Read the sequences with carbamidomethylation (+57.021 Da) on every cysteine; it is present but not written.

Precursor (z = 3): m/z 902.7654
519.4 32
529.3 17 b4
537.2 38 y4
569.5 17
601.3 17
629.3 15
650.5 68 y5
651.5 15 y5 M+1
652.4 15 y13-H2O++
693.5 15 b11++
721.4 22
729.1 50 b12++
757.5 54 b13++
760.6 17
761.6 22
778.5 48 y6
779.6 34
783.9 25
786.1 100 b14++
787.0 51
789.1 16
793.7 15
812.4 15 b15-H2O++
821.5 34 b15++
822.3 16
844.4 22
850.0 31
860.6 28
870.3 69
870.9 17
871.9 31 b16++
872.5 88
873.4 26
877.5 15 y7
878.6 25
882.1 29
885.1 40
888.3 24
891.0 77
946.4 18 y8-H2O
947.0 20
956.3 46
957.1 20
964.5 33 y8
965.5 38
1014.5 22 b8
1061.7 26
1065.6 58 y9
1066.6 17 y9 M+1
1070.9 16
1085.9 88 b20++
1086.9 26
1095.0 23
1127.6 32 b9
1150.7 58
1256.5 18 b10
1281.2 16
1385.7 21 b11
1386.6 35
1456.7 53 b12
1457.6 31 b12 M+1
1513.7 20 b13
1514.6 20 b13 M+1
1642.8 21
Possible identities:
1. [Formyl]-ELEEISERLEEAGGATSVQIEM[Oxidation]NK (medium)
Observed mass: 2705.274 Da

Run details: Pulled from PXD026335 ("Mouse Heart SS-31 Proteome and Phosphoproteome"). Organism: Mus musculus. Recorded for this sample: material: heart; extract: phosphopeptide enrichment (Fe-IMAC); method: LTQ Orbitrap Velos, CID ion trap MS/MS. Protease used: trypsin. Note that fragmentation was by CID. MS2 resolution: low (0.5 m/z tolerance).